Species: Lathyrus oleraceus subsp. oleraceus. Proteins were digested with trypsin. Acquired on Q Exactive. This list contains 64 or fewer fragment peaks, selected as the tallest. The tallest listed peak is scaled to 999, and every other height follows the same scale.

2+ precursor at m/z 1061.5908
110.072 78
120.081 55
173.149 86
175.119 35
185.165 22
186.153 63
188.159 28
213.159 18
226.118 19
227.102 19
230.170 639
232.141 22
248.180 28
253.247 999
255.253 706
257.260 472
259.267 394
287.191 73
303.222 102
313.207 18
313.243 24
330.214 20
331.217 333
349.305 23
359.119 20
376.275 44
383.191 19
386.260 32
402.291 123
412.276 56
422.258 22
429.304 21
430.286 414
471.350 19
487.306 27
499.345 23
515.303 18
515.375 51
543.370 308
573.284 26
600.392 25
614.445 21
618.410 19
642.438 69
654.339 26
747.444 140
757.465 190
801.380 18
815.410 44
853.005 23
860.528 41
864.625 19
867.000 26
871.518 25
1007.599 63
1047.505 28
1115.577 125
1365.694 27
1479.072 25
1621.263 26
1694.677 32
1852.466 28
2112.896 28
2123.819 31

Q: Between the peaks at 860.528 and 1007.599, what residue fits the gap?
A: Taking the difference yields 147.071, in agreement with phenylalanine (F), residue mass 147.068.

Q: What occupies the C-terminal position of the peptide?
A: Glutamate [E].

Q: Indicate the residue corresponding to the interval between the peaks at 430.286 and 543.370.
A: For a gap of 113.084, the match is leucine or isoleucine (L/I), with residue mass 113.084.

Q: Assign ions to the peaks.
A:
747.444 → y4+
860.528 → y5+
1007.599 → y6+
331.217 → b1+
430.286 → b2+
543.370 → b3+
642.438 → b4+
757.465 → b5+
1115.577 → b8+
867.000 → b11++
412.276 → b2-H2O+
303.222 → a1+
402.291 → a2+
515.375 → a3+
614.445 → a4+
359.119 → internal-DNE
600.392 → internal-LK[+229.1629]E
120.081 → F immonium
230.170 → intact tag

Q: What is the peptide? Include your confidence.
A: [+229.1629]-TVLVDNEDFLK[+229.1629]ELE
Reliability: firm